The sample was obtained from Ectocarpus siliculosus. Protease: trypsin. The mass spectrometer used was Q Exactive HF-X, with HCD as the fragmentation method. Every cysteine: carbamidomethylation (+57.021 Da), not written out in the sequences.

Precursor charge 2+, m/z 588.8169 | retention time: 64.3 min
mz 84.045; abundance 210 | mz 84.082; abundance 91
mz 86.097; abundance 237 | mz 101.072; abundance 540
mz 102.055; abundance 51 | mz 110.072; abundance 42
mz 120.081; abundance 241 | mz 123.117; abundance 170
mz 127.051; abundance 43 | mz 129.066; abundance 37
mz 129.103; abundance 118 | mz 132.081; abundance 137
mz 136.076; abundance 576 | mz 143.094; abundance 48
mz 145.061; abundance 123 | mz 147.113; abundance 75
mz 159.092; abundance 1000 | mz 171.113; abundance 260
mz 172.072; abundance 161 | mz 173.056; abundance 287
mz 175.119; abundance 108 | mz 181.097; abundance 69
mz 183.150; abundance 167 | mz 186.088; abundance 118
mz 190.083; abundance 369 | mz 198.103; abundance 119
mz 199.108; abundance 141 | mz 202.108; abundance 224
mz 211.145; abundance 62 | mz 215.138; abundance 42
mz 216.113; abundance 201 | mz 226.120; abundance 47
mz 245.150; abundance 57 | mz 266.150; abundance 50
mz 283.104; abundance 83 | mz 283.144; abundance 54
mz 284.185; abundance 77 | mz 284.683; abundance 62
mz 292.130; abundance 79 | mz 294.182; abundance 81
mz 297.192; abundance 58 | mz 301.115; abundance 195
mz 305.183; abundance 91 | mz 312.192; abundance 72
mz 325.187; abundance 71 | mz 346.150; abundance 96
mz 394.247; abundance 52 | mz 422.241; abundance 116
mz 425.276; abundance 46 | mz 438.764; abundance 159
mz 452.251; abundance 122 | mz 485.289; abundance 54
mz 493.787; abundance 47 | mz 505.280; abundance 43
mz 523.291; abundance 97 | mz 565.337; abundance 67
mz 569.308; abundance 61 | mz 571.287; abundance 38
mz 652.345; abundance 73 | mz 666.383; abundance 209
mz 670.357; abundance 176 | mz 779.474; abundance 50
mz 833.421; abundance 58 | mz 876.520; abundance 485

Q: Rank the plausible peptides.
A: DGQPITLFSAK
Estimated confidence: confident, 99%

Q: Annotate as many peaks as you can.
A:
84.045  imm Q-17
84.082  imm K-17
86.097  imm L/I
101.072  imm Q
120.081  imm F
129.103  y(1)-18
145.061  a(2)
147.113  y(1)
173.056  b(2)
283.104  b(3)-18
294.182  int. PIT-18
301.115  b(3)
305.183  y(3)
312.192  int. PIT
425.276  int. PITL
438.764  y(8)^2
452.251  y(4)
493.787  y(9)-18^2
565.337  y(5)
666.383  y(6)
779.474  y(7)
876.520  y(8)

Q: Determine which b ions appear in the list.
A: b2 and b3.

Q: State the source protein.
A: Large ribosomal subunit protein eL24-related N-terminal domain-containing protein (Esi_0136_0063, D7FJT2), residues 27 to 37.